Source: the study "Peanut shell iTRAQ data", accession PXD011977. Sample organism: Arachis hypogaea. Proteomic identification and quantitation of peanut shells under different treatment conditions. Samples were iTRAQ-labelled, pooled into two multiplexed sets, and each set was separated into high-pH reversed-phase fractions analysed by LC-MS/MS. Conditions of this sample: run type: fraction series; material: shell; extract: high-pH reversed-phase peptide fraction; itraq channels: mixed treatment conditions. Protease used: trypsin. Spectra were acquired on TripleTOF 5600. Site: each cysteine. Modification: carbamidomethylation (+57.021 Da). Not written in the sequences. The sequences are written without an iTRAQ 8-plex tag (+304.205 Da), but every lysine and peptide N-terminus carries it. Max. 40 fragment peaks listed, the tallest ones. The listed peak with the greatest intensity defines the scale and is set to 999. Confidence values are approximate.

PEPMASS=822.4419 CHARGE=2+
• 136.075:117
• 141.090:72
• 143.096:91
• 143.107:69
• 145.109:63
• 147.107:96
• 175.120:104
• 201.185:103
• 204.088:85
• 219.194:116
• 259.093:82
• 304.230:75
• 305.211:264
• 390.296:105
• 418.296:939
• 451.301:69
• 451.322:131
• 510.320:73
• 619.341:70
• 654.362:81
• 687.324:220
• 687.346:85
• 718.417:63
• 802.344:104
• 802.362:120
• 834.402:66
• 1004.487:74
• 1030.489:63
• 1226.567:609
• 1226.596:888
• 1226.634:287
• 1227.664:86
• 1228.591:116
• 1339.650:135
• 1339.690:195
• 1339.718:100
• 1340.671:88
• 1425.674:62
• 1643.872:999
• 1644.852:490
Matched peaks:
* 175.120 = y1 +R
* 687.324 = y5
* 802.362 = y6 +D
* 1226.596 = y10
* 418.296 = b1 +L
* 390.296 = a1
* 305.211 = tag ion
Proposed peptide: LPVLDDSFFMR 0.90
Mods: only the fixed ones; Molecular formula: C69[13C]7H118N17[15N]O20S; Theoretical neutral mass: 1642.8696 Da; Precursor error: -0.2 ppm; Share of listed intensity explained: 34%; Cleavages seen: 4 of 10; Order not fixed by the main ion series: P2-D5, S7-M10